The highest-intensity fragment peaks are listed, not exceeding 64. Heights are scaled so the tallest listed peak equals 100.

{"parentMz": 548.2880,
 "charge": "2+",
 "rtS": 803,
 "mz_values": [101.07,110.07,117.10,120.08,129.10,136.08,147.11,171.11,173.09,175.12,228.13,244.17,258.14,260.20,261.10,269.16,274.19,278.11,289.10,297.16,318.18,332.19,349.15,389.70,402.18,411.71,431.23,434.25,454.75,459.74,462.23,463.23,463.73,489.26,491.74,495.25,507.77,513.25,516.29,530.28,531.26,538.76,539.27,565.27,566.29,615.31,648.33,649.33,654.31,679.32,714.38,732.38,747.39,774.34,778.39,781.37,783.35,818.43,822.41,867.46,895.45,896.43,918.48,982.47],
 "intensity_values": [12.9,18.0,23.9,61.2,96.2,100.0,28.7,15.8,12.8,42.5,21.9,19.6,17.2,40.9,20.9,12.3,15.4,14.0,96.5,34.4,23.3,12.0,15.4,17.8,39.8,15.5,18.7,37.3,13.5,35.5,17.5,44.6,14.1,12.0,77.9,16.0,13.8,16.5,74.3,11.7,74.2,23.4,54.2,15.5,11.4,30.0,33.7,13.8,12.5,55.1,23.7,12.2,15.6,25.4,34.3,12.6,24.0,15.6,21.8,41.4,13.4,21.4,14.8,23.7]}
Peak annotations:
491.74: y8++
516.29: precursor-CH4SO++
120.08: Imm-F
679.32: y5+
463.23: y7++
175.12: y1+
459.74: y8-CH4SO++
778.39: y6+
982.47: y8+
318.18: b3+
431.23: y7-CH4SO++
389.70: y6++
171.11: b2+
565.27: y4+
918.48: y8-CH4SO+
Putative peptide: IGFVNKM[Oxidation]DR
Chance of being right: 99%
Mods: oxidation on M7
Molecular formula: C47H78N14O14S
Precursor error: +6.5 ppm
Intensity explained: 30%
Bond coverage: 6 of 8
Protein's organism: Cellulophaga lytica

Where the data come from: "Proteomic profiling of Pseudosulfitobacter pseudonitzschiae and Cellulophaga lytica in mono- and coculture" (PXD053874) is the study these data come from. Species in the dataset: Cellulophaga lytica and Pseudosulfitobacter pseudonitzschiae. Recorded for this sample: material: cells from agar colonies; medium: RMAR agar (1.2% agar). The protein sample was treated with trypsin for digestion. Tandem mass spectra were obtained on Orbitrap Exploris 480 by means of HCD fragmentation.